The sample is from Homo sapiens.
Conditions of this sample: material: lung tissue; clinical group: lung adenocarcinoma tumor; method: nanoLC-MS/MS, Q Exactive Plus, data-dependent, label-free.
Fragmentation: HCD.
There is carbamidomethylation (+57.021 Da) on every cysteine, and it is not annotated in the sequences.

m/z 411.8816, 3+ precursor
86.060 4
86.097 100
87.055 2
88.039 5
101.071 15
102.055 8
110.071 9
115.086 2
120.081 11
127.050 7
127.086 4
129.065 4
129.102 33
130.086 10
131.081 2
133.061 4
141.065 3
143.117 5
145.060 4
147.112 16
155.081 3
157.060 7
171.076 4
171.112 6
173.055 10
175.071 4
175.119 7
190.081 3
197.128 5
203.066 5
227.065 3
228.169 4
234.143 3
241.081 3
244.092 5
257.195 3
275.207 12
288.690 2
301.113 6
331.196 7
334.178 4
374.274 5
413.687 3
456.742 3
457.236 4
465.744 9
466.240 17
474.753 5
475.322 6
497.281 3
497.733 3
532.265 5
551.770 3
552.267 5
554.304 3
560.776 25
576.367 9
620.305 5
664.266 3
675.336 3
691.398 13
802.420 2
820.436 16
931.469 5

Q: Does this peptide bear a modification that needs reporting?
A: Nope.

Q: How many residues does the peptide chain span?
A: 11 amino acid residues.

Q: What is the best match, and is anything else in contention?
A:
1. IGDQEDTTVKK (confidence 0.99)

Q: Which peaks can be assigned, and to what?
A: imm L/I (86.10); imm D (88.04); imm Q (101.07); imm E (102.06); y1-H2O (129.10); y1-NH3 (130.09); a2 (143.12); int(GD-CO) (145.06); y1 (147.11); b2 (171.11); int(GD) (173.06); int(VK) (228.17); int(DQ) (244.09); y2-H2O (257.20); y2 (275.21); y5^2+ (288.69); int(GDQ) (301.11); y3 (374.27); y8-H2O^2+ (465.74); y8-NH3^2+ (466.24); y8^2+ (474.75); y4 (475.32); y9^2+ (532.27); y10-H2O^2+ (551.77); y10-NH3^2+ (552.27); y10^2+ (560.78); y5 (576.37); y6 (691.40); y7-H2O (802.42); y7 (820.44); y8-NH3 (931.47)

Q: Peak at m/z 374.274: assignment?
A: Ion y3 is the peak at m/z 374.274: the last 3 residues (VKK), charge 1+.

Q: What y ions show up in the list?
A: y1, y2, y3, y4, y5, y6, y7, y8, y9 and y10.

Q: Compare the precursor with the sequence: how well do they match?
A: The calculated m/z is 411.8822, so the error is -1.5 ppm.